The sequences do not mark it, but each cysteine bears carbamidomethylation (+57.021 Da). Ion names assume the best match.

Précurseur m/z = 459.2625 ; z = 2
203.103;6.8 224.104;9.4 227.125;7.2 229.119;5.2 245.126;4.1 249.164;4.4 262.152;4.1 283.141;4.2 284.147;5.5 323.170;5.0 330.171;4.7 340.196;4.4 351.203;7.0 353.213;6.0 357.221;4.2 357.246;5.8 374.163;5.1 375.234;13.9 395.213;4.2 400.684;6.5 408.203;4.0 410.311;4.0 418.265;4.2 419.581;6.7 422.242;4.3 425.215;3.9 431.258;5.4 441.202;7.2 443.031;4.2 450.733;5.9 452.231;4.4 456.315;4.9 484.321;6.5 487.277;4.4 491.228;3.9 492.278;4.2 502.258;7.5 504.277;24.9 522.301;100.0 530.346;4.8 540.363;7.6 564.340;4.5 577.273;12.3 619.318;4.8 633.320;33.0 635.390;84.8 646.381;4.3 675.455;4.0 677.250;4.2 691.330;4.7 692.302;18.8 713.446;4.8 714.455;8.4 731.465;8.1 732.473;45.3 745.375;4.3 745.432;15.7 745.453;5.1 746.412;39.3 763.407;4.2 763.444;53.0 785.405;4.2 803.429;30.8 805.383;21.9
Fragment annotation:
| m/z | ion |
|---|---|
| 262.15 | y2 +SR |
| 375.23 | y3 +L |
| 522.30 | y4 +F |
| 635.39 | y5 +I |
| 763.44 | y6 +Q |
| 283.14 | b3 +GPQ |
| 245.13 | y2-NH3 |
| 357.22 | y3-H2O |
| 745.43 | y6-H2O |
| 746.41 | y6-NH3 |
| 422.24 | y7-NH3²⁺ |
Putative peptide: GPQIFLSR (confidence 0.99)
PTMs: none; Chemical formula: C42H68N12O11; Precursor mass error: -2.8 ppm; Cleavages seen: 5 of 7; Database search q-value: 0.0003

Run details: Species of origin: Brucella abortus. Cells lysed with DDM buffer and sonicated; avidin blocking; MpcA-StrepTag affinity purification on MagStrep XT beads; FASP tryptic digestion; LC-MS/MS on a timsTOF Pro. Experimental condition: material: cell lysate; extract: Strep-tag affinity pull-down of MpcA (MagStrep XT beads). The sample was digested using trypsin. The mass spectrometer was timsTOF Pro.